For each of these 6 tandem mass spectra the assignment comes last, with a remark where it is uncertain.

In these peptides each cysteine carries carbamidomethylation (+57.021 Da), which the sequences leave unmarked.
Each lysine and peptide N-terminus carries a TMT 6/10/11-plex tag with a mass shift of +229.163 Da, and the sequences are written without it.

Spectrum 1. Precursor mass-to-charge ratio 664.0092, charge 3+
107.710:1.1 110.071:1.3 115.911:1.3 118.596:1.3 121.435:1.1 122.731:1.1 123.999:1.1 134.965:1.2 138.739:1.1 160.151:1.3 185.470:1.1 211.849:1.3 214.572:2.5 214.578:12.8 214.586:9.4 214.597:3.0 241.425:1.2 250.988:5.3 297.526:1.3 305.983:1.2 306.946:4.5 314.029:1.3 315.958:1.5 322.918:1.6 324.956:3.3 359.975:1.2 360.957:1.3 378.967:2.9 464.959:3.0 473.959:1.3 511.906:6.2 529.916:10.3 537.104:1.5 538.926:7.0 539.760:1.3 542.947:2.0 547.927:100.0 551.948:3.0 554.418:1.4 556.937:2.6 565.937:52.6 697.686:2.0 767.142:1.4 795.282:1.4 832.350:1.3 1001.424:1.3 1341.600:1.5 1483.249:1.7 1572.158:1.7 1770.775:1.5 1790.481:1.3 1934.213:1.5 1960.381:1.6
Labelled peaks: none made
Best hit: unknown

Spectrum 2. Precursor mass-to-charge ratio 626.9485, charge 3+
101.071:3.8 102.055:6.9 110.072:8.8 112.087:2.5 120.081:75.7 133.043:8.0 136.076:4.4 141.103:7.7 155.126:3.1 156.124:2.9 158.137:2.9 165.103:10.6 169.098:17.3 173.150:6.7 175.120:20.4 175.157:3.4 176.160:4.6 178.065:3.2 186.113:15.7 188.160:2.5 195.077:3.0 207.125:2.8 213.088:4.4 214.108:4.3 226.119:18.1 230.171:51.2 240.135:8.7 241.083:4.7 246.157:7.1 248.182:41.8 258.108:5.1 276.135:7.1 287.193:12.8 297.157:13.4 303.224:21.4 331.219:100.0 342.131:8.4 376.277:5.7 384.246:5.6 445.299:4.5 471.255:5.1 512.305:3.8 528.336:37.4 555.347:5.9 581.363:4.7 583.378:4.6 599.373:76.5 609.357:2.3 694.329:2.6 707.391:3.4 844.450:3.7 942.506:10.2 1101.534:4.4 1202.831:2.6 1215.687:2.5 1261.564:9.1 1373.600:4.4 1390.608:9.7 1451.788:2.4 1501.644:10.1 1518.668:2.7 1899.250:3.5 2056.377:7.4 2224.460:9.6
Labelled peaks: none made
Best hit: no reliable match

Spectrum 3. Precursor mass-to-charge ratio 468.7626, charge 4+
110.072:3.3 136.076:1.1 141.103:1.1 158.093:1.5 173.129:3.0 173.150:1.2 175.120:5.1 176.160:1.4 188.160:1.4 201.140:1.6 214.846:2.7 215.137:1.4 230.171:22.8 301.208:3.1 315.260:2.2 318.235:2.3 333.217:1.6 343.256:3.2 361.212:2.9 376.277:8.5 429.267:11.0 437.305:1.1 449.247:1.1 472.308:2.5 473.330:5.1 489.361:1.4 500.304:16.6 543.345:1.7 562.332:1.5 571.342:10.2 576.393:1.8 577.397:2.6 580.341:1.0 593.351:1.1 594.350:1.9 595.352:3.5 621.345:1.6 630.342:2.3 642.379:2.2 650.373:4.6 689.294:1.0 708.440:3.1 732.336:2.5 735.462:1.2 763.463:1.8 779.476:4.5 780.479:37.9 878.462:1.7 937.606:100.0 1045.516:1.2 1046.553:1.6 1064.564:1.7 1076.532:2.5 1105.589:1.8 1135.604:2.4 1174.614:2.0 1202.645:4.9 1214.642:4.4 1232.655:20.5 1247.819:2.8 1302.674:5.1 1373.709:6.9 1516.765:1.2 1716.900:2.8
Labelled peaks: none made
Best hit: no peptide assigned

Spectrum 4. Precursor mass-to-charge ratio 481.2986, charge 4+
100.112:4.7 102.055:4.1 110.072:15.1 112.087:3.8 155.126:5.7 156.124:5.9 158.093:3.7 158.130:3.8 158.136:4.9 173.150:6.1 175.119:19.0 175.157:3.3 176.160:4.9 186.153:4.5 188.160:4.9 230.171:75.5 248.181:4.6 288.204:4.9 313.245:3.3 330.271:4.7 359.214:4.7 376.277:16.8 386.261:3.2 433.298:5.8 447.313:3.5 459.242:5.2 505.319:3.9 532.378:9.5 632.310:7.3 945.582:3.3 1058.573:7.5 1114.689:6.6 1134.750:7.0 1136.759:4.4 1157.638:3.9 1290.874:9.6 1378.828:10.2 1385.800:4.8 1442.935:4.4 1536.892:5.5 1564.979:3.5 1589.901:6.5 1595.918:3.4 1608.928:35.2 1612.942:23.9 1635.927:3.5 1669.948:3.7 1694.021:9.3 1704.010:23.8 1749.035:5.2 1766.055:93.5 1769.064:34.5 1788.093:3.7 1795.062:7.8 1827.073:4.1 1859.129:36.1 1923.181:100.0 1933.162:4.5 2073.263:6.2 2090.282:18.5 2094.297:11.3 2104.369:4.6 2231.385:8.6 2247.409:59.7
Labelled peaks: y1 (376.277), y2 (447.313), y5 (1290.874), b1 (359.214), b4 (632.310), immonium E (102.055), cleaved tag (230.171)
Best hit: EASDKEKAK (65%) / other (35%)

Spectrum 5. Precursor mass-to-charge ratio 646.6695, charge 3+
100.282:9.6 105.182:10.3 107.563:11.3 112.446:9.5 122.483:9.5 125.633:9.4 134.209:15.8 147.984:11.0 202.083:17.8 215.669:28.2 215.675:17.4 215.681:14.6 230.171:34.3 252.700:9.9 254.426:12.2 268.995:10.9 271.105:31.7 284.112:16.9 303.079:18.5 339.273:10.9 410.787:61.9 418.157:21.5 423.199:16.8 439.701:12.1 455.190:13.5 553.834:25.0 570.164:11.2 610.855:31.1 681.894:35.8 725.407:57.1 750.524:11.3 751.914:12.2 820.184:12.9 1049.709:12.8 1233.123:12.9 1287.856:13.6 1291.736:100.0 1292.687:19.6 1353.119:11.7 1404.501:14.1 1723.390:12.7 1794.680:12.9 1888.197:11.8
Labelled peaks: b4 (725.407), cleaved tag (230.171)
Best hit: NPHFQGPYTSM[Oxidation]GK (30%) / other (70%)

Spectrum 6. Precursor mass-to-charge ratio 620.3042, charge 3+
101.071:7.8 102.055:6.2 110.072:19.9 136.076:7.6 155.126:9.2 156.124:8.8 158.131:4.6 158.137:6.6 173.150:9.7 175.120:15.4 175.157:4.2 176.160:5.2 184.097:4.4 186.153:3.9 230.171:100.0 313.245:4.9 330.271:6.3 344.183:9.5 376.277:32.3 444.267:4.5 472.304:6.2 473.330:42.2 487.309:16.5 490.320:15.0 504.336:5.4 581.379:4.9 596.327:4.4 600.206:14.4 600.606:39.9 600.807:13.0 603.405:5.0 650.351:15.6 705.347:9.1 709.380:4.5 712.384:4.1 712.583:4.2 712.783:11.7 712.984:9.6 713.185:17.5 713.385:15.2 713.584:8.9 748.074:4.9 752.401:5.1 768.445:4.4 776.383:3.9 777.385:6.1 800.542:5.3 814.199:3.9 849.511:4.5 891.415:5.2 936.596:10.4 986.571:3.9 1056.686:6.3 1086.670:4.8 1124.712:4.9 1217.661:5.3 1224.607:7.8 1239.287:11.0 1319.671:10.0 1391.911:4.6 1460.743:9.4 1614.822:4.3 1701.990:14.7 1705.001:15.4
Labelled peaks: none made
Best hit: no confident match

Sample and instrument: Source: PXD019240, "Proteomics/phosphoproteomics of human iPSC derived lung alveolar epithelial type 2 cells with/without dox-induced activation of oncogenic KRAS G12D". The sample under study is from Homo sapiens. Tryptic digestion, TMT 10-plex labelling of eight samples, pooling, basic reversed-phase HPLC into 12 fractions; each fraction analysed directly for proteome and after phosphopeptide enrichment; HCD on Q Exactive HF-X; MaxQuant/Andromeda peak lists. Digest: trypsin. Measured on Q Exactive HF-X. The software merged each recognised isotope cluster into one peak at charge 1.